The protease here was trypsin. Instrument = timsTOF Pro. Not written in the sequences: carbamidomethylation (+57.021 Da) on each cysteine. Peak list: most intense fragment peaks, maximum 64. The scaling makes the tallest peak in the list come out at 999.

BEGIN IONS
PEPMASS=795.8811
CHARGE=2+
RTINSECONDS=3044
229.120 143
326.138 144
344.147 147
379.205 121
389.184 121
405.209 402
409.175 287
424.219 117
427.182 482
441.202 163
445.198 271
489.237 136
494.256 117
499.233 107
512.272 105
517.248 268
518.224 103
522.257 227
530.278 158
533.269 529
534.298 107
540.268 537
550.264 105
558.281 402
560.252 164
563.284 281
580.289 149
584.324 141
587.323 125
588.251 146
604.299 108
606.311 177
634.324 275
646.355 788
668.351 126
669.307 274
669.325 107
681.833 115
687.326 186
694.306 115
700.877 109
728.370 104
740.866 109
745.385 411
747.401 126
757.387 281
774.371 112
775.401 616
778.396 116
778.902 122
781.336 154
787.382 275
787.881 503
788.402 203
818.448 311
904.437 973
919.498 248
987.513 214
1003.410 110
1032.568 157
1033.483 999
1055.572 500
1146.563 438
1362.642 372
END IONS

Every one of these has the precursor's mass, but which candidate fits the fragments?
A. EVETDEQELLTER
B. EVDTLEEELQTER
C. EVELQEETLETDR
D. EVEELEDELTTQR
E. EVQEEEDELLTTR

Answer B: EVDTLEEELQTER. Matched ions (b and y): 4 for A, 15 for B, 3 for C, 4 for D and 3 for E.

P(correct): 99%
Peak identities: 405.209 is y3 +TER; 533.269 is y4 +Q; 646.355 is y5 +L; 775.401 is y6 +E; 904.437 is y7 +E; 1033.483 is y8 +E; 517.248 is y8^2; 1146.563 is y9 +L; 1362.642 is y11 +DT; 681.833 is y11^2; 229.120 is b2 +EV; 344.147 is b3 +D; 445.198 is b4 +T; 558.281 is b5 +L; 687.326 is b6 +E; 757.387 is y6-18; 379.205 is y6-18^2; 326.138 is b3-18; 427.182 is b4-18; 540.268 is b5-18; 669.307 is b6-18; 787.382 is parent-17^2; 787.881 is parent-17^2 iso1